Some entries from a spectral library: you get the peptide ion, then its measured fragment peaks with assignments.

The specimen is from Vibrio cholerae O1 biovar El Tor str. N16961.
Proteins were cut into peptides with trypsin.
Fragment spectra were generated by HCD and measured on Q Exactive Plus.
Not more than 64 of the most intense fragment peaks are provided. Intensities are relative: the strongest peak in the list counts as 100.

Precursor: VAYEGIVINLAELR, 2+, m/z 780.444
120.083  27;
129.105  19;
136.078  57 immonium Y;
143.121  12 a2;
147.116  16;
157.136  23;
159.094  35;
171.116  19 b2;
173.132  19;
175.122  16 y1;
185.132  28;
201.127  14;
215.142  18;
217.138  10;
233.168  13;
243.137  23;
244.169  17;
245.133  8;
265.117  9;
288.202  18 y2;
293.112  20;
294.180  8;
314.170  29 int. LAE;
316.154  8;
322.154  9;
334.176  13 b3;
350.143  18;
391.232  48;
421.168  8 int. AYEG;
427.253  15 int. LAEL;
429.210  20;
435.221  12 a4;
463.224  14 b4;
488.282  12 y4;
592.272  10;
601.369  8 y5;
605.329  9 a6;
613.328  75;
633.320  9 b6;
658.870  15;
705.357  9;
715.407  39 y6;
741.424  28;
762.378  8;
828.490  65 y7;
843.464  18;
850.471  10;
854.508  24;
874.487  10;
886.541  38;
907.014  11;
927.558  100 y8;
956.547  21;
967.591  23;
1040.645  19 y9;
1097.666  70 y10;
1102.597  14;
1130.656  17;
1184.641  21;
1226.706  30 y11;
1299.673  9;
1309.701  8;
1389.766  10 y12;
1422.792  11
Estimated probability: 0.99

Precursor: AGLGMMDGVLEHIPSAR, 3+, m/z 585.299
101.071  9 a2;
104.053  19 immonium M;
110.071  43 immonium H;
113.071  10;
120.081  28;
129.066  6 b2;
129.102  43;
130.086  11;
136.076  17;
143.118  15 int. GL-CO;
147.113  17;
159.092  6;
159.112  15;
171.113  10 int. GL;
173.128  8;
175.119  22 y1;
185.165  16;
187.144  6;
189.069  7 int. GM;
197.129  6;
199.180  13;
201.123  9;
211.144  6 int. IP;
227.176  7;
228.134  10 int. GLG;
233.128  11;
242.150  6 b3;
251.150  6 int. HI;
252.108  9;
261.123  7;
271.177  6 a4;
272.124  7 int. DGV;
280.166  6;
299.171  7 b4;
301.128  7;
304.095  7 int. MDG;
340.696  6 y6(2+);
354.213  11;
375.168  6;
380.193  6 int. LEH;
403.165  6 int. MDGV;
430.241  100 y4;
470.243  9;
489.235  6;
539.804  16 y10(2+);
543.324  25 y5;
567.293  16;
597.317  11 y11(2+);
662.837  14 y12(2+);
680.383  40 y6;
728.859  6;
756.868  26 y14(2+);
782.350  6;
809.425  38 y7;
870.483  7;
922.508  43 y8;
939.479  18;
970.410  10;
1021.571  6 y9;
1078.595  10 y10;
1083.491  9;
1193.629  16 y11;
1194.614  6;
1324.658  6
Estimated probability: 0.99